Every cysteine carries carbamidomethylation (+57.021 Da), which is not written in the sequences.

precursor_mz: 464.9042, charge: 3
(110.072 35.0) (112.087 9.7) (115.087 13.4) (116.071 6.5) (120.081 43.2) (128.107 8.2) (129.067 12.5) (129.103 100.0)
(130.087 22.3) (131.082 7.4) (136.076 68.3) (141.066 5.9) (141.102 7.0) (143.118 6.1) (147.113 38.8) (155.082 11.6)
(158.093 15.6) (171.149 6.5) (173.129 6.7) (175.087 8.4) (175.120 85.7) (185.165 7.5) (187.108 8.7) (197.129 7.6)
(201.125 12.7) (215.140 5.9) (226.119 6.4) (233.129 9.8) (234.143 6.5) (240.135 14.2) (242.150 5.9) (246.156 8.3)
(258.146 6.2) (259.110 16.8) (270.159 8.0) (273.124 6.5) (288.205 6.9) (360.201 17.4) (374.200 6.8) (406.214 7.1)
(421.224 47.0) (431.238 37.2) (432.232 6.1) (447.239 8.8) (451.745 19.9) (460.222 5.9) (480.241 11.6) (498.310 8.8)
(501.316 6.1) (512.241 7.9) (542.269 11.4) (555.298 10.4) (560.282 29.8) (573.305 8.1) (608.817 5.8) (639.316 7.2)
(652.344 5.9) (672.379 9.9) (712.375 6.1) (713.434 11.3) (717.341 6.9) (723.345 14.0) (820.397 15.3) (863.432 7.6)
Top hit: EKW[Oxidation]LPYEAGQR
Match probability: 0.90
Chemical formula: C63H93N17O19
Theoretical neutral mass: 1391.6834 Da
Error: +5.3 ppm
Share of listed intensity explained: 36%
Backbone bonds with an ion: 8 of 10
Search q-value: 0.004
Protein: Desmoplakin (DSP, P15924)
Precursor neutral mass: 1391.691 Da
Stretches of unproven order: E1-K2, G9-Q10
What each peak is:
(110.072 35.0) [unassigned] (112.087 9.7) [R-NH3 immonium] (115.087 13.4) [unassigned] (116.071 6.5) [unassigned] (120.081 43.2) [unassigned] (128.107 8.2) [unassigned] (129.067 12.5) [unassigned] (129.103 100.0) [unassigned]
(130.087 22.3) [unassigned] (131.082 7.4) [unassigned] (136.076 68.3) [Y immonium] (141.066 5.9) [unassigned] (141.102 7.0) [unassigned] (143.118 6.1) [unassigned] (147.113 38.8) [unassigned] (155.082 11.6) [unassigned]
(158.093 15.6) [y1-NH3] (171.149 6.5) [unassigned] (173.129 6.7) [unassigned] (175.087 8.4) [unassigned] (175.120 85.7) [y1] (185.165 7.5) [unassigned] (187.108 8.7) [unassigned] (197.129 7.6) [unassigned]
(201.125 12.7) [unassigned] (215.140 5.9) [unassigned] (226.119 6.4) [unassigned] (233.129 9.8) [unassigned] (234.143 6.5) [unassigned] (240.135 14.2) [b2-H2O] (242.150 5.9) [unassigned] (246.156 8.3) [unassigned]
(258.146 6.2) [b2] (259.110 16.8) [unassigned] (270.159 8.0) [unassigned] (273.124 6.5) [unassigned] (288.205 6.9) [unassigned] (360.201 17.4) [y3] (374.200 6.8) [unassigned] (406.214 7.1) [unassigned]
(421.224 47.0) [unassigned] (431.238 37.2) [y4] (432.232 6.1) [unassigned] (447.239 8.8) [unassigned] (451.745 19.9) [unassigned] (460.222 5.9) [b3] (480.241 11.6) [unassigned] (498.310 8.8) [unassigned]
(501.316 6.1) [unassigned] (512.241 7.9) [unassigned] (542.269 11.4) [y5-H2O] (555.298 10.4) [b4-H2O] (560.282 29.8) [y5] (573.305 8.1) [b4] (608.817 5.8) [unassigned] (639.316 7.2) [unassigned]
(652.344 5.9) [b5-H2O] (672.379 9.9) [unassigned] (712.375 6.1) [unassigned] (713.434 11.3) [unassigned] (717.341 6.9) [unassigned] (723.345 14.0) [y6] (820.397 15.3) [y7] (863.432 7.6) [unassigned]

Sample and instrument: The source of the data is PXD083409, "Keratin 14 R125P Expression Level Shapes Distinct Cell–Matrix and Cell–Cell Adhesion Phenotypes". Source organism: Homo sapiens. Sample conditions: material: integrin adhesion complexes from keratinocytes; time: 72 h culture; extract: DTBP-crosslinked integrin adhesion complex isolation, in-gel trypsin digestion. The enzyme used for digestion was trypsin. The data come from Q Exactive HF.